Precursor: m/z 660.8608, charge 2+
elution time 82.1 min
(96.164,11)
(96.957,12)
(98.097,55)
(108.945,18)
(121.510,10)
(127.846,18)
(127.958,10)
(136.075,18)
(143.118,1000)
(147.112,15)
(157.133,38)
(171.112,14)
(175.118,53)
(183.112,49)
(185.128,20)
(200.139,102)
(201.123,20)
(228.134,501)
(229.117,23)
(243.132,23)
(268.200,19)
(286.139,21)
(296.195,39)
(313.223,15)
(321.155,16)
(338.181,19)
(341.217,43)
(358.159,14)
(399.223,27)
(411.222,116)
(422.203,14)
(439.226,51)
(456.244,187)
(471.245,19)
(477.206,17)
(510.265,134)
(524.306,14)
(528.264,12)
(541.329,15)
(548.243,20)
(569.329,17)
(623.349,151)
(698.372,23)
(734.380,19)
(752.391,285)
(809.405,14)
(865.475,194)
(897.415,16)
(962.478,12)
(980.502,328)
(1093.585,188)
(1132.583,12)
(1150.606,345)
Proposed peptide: [+57.0215]-LGLDIEIATYR
ID confidence: highly likely, 85%
Competing matches: none found
Modified residues: carbamidomethylation on the N-terminus
Formula: C59H97N15O19
Monoisotopic mass: 1319.7085 Da
Precursor mass error: -1.1 ppm
Matched intensity: 89%
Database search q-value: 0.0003
Precursor neutral mass: 1319.707 Da
Annotated peaks: 136.075 -> Imm-Y; 143.118 -> a1; 157.133 -> internal-IA-28; 171.112 -> b1; 175.118 -> y1; 185.128 -> internal-IA; 200.139 -> a2; 201.123 -> internal-LD-28; 228.134 -> b2; 229.117 -> internal-LD; 243.132 -> internal-IE; 286.139 -> internal-GLD; 313.223 -> a3; 321.155 -> y2-17; 338.181 -> y2; 341.217 -> b3; 358.159 -> internal-DIE; 399.223 -> internal-GLDI; 422.203 -> y3-17; 439.226 -> y3; 456.244 -> b4; 471.245 -> internal-LDIE; 510.265 -> y4; 541.329 -> a5; 569.329 -> b5; 623.349 -> y5; 698.372 -> b6; 734.380 -> y6-18; 752.391 -> y6; 865.475 -> y7; 980.502 -> y8; 1093.585 -> y9; 1150.606 -> y10

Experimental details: The biological source of the sample is Homo sapiens. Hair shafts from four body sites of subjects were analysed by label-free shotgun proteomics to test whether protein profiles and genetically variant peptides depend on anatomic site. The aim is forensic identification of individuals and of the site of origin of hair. enzyme=trypsin. Precursors were fragmented using HCD; instrument: Q Exactive.